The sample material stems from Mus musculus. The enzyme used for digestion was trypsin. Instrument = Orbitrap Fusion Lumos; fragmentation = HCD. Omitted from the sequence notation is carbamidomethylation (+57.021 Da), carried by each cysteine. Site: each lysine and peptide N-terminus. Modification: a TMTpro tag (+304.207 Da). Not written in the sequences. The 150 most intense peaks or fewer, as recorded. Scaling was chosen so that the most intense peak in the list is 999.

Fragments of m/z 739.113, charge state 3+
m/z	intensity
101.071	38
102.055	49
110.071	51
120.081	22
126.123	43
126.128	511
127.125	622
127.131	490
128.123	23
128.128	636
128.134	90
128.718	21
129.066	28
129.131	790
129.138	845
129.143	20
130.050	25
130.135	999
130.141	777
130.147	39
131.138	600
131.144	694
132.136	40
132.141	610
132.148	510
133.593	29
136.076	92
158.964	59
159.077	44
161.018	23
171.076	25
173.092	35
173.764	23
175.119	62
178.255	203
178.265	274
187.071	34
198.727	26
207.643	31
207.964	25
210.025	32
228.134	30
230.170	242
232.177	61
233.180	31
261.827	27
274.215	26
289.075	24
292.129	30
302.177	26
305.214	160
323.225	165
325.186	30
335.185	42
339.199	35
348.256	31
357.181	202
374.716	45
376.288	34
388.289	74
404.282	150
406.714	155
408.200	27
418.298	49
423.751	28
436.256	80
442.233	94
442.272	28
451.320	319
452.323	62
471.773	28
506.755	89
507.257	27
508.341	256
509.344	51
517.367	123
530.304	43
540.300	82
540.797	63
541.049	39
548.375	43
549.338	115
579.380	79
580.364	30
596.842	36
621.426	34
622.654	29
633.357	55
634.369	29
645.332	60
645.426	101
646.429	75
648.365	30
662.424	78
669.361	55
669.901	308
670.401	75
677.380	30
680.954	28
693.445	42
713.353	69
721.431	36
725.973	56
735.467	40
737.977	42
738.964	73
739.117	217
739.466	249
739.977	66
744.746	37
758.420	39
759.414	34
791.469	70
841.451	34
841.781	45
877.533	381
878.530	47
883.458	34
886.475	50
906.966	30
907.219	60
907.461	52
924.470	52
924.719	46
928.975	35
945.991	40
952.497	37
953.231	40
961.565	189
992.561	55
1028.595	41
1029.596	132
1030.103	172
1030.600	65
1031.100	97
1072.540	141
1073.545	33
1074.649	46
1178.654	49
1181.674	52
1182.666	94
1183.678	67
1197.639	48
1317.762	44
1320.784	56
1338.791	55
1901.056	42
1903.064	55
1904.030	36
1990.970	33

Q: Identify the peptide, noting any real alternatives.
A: MLIEKDPSLEK
Reliability: 99%

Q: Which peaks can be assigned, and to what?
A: 451.320: y1, 580.364: y2, 693.445: y3, 877.533: y5, 992.561: y6, 436.256: b1, 549.338: b2, 662.424: b3, 791.469: b4, 1338.791: b6, 669.901: b6^2, 1320.784: b6-18, 739.117: prec^3, 677.380: EKD internal, 102.055: immonium E, 305.214: tag ion, 126.123: tag reporter, 126.128: tag reporter, 127.125: tag reporter, 127.131: tag reporter, 128.123: tag reporter, 128.128: tag reporter, 128.134: tag reporter, 129.131: tag reporter, 129.138: tag reporter, 129.143: tag reporter, 130.135: tag reporter, 130.141: tag reporter, 130.147: tag reporter, 131.138: tag reporter, 131.144: tag reporter, 132.136: tag reporter, 132.141: tag reporter, 132.148: tag reporter, 452.323: y1 M+1, 670.401: b6^2 M+1, 878.530: y5 M+1

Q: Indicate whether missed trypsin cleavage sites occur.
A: The count is 1, after K5.

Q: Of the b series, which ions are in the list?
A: b1, b2, b3, b4 and b6.

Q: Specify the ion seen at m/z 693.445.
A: Peak at m/z 693.445, assigned y3: the last 3 residues (LEK), charge 1+.

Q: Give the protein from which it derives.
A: Periphilin-1 (Pphln1, Q8K2H1), residues 332 to 342.